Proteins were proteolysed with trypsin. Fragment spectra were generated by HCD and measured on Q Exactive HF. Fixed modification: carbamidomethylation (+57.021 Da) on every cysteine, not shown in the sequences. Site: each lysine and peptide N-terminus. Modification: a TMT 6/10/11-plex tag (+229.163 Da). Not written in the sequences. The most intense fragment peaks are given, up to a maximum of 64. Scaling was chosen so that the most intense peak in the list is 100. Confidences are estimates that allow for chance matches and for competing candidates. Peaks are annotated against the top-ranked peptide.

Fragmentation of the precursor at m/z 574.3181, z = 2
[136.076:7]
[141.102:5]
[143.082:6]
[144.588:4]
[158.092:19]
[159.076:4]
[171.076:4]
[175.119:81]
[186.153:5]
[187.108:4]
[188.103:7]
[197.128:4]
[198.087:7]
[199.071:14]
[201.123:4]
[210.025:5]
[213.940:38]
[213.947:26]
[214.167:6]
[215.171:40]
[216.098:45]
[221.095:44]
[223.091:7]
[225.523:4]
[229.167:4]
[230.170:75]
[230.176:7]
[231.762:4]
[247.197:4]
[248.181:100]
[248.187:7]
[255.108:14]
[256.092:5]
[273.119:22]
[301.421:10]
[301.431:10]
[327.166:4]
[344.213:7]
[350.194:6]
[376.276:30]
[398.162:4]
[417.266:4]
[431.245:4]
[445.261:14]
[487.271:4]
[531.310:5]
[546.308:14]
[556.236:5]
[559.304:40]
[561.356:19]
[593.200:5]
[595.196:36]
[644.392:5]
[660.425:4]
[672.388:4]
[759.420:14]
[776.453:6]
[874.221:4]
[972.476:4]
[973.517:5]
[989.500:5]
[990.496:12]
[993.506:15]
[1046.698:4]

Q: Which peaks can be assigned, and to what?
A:
y1-NH3+: 158.092
y1+: 175.119
tag ion: 230.170
y2-NH3+: 273.119
b2+: 344.213
y6-H2O++: 350.194
b3+: 431.245
a4+: 531.310
b4+: 559.304
a5+: 644.392
b5+: 672.388
b6+: 759.420
b8+: 973.517

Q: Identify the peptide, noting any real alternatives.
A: GGSQLSVDR
Reliability: very strong, 98%

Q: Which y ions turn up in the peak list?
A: y1.

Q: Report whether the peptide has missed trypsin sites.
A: None were missed.